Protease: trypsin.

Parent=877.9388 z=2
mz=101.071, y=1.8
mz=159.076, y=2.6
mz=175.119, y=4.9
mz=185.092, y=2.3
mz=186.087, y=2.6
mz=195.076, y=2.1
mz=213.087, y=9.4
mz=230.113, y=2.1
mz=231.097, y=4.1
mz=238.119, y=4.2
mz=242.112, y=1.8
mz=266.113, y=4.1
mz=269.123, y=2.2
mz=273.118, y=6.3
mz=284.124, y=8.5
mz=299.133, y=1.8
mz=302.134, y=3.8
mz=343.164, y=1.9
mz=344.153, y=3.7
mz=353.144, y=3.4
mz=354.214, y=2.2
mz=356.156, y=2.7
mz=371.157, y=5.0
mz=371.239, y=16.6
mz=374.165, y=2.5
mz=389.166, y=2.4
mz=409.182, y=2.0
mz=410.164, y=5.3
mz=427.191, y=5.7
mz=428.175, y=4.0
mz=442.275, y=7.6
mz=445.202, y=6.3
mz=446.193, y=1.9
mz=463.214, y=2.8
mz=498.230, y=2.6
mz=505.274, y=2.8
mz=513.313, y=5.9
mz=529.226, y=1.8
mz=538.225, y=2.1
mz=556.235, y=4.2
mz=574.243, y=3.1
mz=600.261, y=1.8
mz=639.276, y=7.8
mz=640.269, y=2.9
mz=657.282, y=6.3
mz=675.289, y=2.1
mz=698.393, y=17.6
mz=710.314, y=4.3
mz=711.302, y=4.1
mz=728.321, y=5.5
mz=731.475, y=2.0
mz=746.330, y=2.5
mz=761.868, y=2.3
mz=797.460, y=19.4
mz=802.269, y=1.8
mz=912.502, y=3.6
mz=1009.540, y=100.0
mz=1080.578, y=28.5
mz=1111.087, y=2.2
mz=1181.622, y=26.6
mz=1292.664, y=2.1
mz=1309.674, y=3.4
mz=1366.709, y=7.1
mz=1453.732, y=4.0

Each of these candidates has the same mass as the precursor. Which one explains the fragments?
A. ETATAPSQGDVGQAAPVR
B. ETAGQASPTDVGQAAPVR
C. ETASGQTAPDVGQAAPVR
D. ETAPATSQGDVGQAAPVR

Best fit: C

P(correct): 0.99
Peak assignments: y1 = 175.119, y3 = 371.239, y4 = 442.275, y5 = 513.313, y7 = 698.393, y8 = 797.460, y10 = 1009.540, y10^2+ = 505.274, y11 = 1080.578, y12 = 1181.622, y13 = 1309.674, y14 = 1366.709, y15 = 1453.732, b2 = 231.097, b3 = 302.134, b4 = 389.166, b6 = 574.243, b7 = 675.289, b8 = 746.330, y3-17 = 354.214, y13-17 = 1292.664, b2-18 = 213.087, b3-18 = 284.124, b4-18 = 371.157, b5-18 = 428.175, b6-18 = 556.235, b7-18 = 657.282, b8-18 = 728.321, internal-AS = 159.076, internal-GQ = 186.087, internal-QT = 230.113, internal-SGQ = 273.118, internal-ASGQ = 344.153, internal-SGQT = 374.165, immonium Q = 101.071